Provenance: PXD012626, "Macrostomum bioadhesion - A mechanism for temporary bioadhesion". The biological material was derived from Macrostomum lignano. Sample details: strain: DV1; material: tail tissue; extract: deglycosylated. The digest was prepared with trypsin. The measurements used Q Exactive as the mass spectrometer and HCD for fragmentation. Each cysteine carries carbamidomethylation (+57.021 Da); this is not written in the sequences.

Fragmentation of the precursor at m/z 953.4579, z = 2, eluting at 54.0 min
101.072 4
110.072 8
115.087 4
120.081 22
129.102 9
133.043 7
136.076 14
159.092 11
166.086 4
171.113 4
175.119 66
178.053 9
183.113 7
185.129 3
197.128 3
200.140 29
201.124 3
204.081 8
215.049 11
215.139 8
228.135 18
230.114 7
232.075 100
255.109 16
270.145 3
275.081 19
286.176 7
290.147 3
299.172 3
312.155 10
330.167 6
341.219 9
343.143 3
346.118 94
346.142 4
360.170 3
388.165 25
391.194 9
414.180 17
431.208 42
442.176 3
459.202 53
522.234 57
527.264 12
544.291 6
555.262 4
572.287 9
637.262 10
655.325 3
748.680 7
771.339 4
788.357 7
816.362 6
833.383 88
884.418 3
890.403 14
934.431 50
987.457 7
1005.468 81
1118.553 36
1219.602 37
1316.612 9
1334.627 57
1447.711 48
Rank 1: ACNILDTLATPVDMTDR (99%)
Modifications: only the fixed ones | Elemental formula: C78H132N22O29S2 | Calculated mass: 1904.8972 Da | Explained intensity: 84% | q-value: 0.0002 | Observed mass: 1904.901 Da | Residues whose order the peaks leave open: A1-C2, P11-V12
Fragment ions: {"175.119": "y1", "290.147": "y2", "391.194": "y3", "522.234": "y4", "637.262": "y5", "833.383": "y7", "934.431": "y8", "1005.468": "y9", "1118.553": "y10", "1219.602": "y11", "1334.627": "y12", "1447.711": "y13", "232.075": "b2", "346.118": "b3", "459.202": "b4", "572.287": "b5", "788.357": "b7", "816.362": "y7-NH3", "987.457": "y9-H2O", "1316.612": "y12-H2O", "442.176": "b4-NH3", "555.262": "b5-NH3", "771.339": "b7-NH3", "884.418": "b8-NH3", "204.081": "a2", "431.208": "a4", "544.291": "a5", "185.129": "internal LA", "197.128": "internal PV", "200.140": "internal NI-CO", "215.139": "internal TL", "228.135": "internal NI", "270.145": "internal ATP", "275.081": "internal CN", "286.176": "internal TLA", "312.155": "internal PVD", "330.167": "internal LDT", "341.219": "internal NIL", "346.142": "internal VDM", "388.165": "internal CNI", "133.043": "immonium C(cam)"}